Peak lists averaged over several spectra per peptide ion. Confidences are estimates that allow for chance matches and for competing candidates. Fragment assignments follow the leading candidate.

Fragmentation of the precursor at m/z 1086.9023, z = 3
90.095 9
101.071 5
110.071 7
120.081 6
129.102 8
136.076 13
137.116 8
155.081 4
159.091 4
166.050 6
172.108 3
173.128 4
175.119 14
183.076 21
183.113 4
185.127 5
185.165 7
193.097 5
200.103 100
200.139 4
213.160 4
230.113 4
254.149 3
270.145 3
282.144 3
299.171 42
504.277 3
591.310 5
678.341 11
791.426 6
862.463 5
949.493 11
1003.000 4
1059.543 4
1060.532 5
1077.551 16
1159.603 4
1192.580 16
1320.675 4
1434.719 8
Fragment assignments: y1+ 175.12, y4+ 504.28, y5+ 591.31, y6+ 678.34, y7+ 791.43, y8+ 862.46, y9+ 949.49, y10+ 1077.55, y11+ 1192.58, y12+ 1320.68, y13+ 1434.72, y18++ 1003.00, y19++ 1059.54, y21++ 1159.60, b2+ 200.10, b3+ 299.17, y10-NH3+ 1060.53, b2-NH3+ 183.08, b3-NH3+ 282.14, a2+ 172.11, int(AL) 185.13, int(VI-CO) 185.17, int(VI) 213.16, int(TQ) 230.11, Q immonium 101.07
First choice: AQVINTNSLSLITQNNINKN[+0.9840]QSALSSSIER (99%)
PTMs: deamidation on N20
Calculated mass: 3257.6852 Da
Matched intensity: 78%
Source protein: Flagellin (fliC, P04949)
Position in protein: 2-31
Order taken from the database: A1-Q2, I4-L9, S10-L11, T13-I17, S27-E29

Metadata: Sample origin: Escherichia coli. Fragmentation: HCD.